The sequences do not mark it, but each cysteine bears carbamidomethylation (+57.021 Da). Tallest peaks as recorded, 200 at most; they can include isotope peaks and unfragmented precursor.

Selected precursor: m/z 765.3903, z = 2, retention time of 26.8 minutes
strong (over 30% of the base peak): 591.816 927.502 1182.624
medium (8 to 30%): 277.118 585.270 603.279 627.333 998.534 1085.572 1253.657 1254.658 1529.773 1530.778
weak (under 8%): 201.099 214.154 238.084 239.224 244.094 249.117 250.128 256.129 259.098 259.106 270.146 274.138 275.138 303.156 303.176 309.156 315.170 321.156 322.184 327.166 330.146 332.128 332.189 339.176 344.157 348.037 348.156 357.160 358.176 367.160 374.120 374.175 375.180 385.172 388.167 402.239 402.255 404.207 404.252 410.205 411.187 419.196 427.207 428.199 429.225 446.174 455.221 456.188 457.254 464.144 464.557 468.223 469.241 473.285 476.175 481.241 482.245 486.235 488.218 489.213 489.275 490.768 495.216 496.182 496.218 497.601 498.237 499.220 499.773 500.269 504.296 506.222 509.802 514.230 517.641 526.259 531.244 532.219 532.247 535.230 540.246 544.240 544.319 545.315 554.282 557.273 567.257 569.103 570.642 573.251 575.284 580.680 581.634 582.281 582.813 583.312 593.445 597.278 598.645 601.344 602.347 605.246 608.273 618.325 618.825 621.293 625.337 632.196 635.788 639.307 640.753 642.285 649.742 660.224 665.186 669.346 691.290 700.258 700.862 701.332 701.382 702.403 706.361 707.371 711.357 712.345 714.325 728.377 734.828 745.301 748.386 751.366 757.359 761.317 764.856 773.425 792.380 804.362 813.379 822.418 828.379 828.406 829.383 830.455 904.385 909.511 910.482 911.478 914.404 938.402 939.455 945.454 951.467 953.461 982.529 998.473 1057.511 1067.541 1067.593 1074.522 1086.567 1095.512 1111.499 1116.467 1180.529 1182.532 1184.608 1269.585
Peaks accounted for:
int(APS) 256.129
b2-18 259.106
b2 277.118
y2 303.176
int(APSA) 327.166
b3-18 330.146
b3 348.156
y3 402.239
int(PSAPG) 410.205
y4 473.285
int(PSAPGA) 481.241
int(PSAPGA) iso1 482.245
y11-18(2+) 490.768
y11(2+) 499.773
b5-18 514.230
y5 544.319
a6 575.284
y13-18(2+) 582.813
y13-18(2+) iso1 583.312
b6-18 585.270
y13(2+) 591.816
y6 601.344
y6 iso1 602.347
b6 603.279
y14-18(2+) 618.325
y14-17(2+) 618.825
y14(2+) 627.333
y15(2+) 700.862
y7 702.403
b8 757.359
y8 773.425
b9 828.379
y9 830.455
y10-17 910.482
y10-17 iso1 911.478
y10 927.502
y11 998.534
b12 1057.511
y12-18 1067.541
y12 1085.572
y12 iso1 1086.567
y13 1182.624
y14 1253.657
y14 iso1 1254.658
precursor 1529.773
precursor iso1 1530.778
Candidate peptides:
1) EFAPSAPGATGAAVQR (confidence 99%)
Monoisotopic mass: 1528.7634 Da
Precursor error: +1.7 ppm
Bond coverage: 14 of 15
Organism: Caulobacter vibrioides
Neutral mass: 1528.766 Da
Order taken from the database: Q15-R16

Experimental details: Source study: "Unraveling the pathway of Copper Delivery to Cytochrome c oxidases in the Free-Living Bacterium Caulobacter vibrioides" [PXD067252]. Sample species: Caulobacter vibrioides NA1000. Experimental condition: strain: NA1000; material: whole cells. Digest: trypsin. The instrument used was timsTOF Pro.